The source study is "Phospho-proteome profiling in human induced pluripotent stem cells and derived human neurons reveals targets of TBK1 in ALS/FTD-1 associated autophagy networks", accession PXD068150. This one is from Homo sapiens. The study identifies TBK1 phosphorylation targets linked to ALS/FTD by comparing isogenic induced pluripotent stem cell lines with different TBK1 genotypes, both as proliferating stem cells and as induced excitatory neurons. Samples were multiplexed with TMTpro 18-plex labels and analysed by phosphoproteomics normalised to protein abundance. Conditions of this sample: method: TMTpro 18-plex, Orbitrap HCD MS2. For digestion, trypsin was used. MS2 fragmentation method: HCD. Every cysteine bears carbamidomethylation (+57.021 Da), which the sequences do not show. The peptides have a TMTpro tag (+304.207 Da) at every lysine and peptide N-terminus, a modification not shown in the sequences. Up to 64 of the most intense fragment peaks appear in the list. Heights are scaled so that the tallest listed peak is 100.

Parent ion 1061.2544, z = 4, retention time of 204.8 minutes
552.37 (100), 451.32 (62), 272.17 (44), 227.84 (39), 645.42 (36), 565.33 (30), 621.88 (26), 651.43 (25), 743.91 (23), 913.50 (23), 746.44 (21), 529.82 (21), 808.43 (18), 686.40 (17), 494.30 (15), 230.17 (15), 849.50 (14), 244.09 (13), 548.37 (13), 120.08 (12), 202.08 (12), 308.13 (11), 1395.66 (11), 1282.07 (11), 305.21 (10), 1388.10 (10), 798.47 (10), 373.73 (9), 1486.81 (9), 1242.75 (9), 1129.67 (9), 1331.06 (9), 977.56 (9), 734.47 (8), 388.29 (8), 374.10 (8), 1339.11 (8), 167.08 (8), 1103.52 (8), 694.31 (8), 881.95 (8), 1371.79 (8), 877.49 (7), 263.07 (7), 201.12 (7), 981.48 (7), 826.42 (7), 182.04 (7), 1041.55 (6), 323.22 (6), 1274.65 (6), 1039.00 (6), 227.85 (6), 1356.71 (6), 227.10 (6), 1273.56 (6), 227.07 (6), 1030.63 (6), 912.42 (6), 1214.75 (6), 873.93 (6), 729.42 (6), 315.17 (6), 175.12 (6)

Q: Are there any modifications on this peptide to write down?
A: Yes (oxidation on M13, phosphorylation on S15 and oxidation on M28).

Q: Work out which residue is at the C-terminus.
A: Lysine, i.e. K.

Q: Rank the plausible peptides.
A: RIGDLQAAIEDEM(ox)ES(ph)DENEDLINSLQDM(ox)VTK 0.95

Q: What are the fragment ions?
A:
  201.12 int SL
  202.08 int NS
  244.09 int EN
  263.07 int DM(ox)
  305.21 tag ion
  315.17 int INS
  373.73 b(4)²⁺
  451.32 y(1)
  494.30 b(6)²⁺
  529.82 b(7)²⁺
  552.37 y(2)
  565.33 b(8)²⁺
  621.88 b(9)²⁺
  651.43 y(3)
  686.40 b(10)²⁺
  729.42 b(4)-NH3
  734.47 y(4)-CH4SO
  743.91 b(11)²⁺
  746.44 b(4)
  798.47 y(4)
  808.43 b(12)²⁺
  849.50 y(5)-CH4SO
  881.95 b(13)²⁺
  913.50 y(5)
  977.56 y(6)-CH4SO
  1041.55 y(6)
  1129.67 b(8)
  1214.75 a(9)
  1242.75 b(9)
  1282.07 b(20)-H3PO4²⁺
  1331.06 b(20)²⁺
  1371.79 b(10)
  1486.81 b(11)

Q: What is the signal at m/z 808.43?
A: m/z 808.43 represents b(12)²⁺, namely the first 12 residues (RIGDLQAAIEDE), charge 2+.

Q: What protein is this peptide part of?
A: Unconventional myosin-XVIIIa (MYO18A, Q92614), residues 1928 to 1958.

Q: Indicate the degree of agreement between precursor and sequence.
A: Against the calculated m/z of 1061.2545, the error is -0.1 ppm.